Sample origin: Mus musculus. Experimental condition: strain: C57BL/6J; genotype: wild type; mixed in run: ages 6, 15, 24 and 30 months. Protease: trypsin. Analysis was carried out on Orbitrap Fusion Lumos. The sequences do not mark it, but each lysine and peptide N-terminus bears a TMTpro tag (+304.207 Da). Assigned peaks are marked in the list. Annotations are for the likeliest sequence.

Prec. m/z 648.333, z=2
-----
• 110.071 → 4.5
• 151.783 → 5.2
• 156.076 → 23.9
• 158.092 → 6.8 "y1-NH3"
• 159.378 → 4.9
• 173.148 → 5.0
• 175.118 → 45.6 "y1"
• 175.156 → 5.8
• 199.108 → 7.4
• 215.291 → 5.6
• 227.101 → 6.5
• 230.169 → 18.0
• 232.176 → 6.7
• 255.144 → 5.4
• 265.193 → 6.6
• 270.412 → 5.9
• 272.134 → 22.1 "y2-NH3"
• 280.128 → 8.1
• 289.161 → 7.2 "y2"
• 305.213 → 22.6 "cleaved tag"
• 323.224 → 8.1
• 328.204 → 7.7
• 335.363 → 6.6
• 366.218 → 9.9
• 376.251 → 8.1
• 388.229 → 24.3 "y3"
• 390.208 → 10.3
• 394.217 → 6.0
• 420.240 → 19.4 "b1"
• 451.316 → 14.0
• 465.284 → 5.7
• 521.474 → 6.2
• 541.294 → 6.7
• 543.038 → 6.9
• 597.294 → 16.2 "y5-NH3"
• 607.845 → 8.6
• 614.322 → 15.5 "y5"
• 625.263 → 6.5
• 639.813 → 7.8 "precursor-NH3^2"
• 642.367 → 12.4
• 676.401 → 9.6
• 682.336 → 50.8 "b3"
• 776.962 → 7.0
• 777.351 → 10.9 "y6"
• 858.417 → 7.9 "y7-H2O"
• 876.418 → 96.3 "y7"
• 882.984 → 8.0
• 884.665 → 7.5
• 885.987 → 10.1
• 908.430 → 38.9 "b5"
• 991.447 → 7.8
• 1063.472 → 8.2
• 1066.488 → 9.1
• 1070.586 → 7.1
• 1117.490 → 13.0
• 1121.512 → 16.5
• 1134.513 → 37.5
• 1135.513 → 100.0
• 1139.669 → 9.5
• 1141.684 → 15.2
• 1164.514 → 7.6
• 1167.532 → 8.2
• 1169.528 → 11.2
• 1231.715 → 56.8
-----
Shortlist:
#1 DVM(+31.99)PEVNR (90%)
Molecular formula: C47[13C]7H91N13[15N]2O19S
Matched intensity: 40%
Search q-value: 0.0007